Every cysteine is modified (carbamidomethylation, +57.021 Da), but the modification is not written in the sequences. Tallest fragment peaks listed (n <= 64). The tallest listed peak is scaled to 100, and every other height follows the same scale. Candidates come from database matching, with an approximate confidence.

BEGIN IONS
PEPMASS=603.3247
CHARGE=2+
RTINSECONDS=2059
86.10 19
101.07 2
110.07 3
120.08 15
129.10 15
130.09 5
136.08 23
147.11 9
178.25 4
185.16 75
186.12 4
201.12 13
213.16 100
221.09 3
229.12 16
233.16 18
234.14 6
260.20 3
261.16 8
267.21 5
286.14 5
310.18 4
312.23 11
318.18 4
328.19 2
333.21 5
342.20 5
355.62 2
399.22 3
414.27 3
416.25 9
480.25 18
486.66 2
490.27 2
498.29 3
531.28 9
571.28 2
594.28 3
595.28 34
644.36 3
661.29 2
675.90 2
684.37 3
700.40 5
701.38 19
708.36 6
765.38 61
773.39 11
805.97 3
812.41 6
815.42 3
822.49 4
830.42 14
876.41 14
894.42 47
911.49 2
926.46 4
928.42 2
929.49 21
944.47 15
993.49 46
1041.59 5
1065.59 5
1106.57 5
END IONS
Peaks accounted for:
147.11,y1 +K
234.14,y2 +S
333.21,y3 +V
480.25,y4 +M(ox)
595.28,y5 +N(deam)
708.36,y6 +I
765.38,y7 +G
894.42,y8 +E
993.49,y9 +V
1106.57,y10 +L
213.16,b2 +VL
312.23,b3 +V
498.29,b5 +EG
129.10,y1-H2O
130.09,y1-NH3
416.25,y4-CH4SO
531.28,y5-CH4SO
644.36,y6-CH4SO
701.38,y7-CH4SO
830.42,y8-CH4SO
876.41,y8-H2O
929.49,y9-CH4SO
185.16,a2
201.12,internal VE-CO
229.12,internal VE
286.14,internal VEG
342.20,internal LVE
399.22,internal LVEG
86.10,imm(L/I)
Likeliest peptide: VLVEGIN(deam)M(ox)VSK, probability 99%
Molecular formula: C52H92N12O18S | Precursor error: -2.1 ppm | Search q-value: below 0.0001 | Taxon: Prevotella intermedia | Residues the ladder does not order: none

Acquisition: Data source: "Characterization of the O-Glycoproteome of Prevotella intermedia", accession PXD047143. Origin (species): Prevotella intermedia ATCC 25611 = DSM 20706. Protein digestion was performed with trypsin. For these measurements the instrument was Orbitrap Fusion Lumos.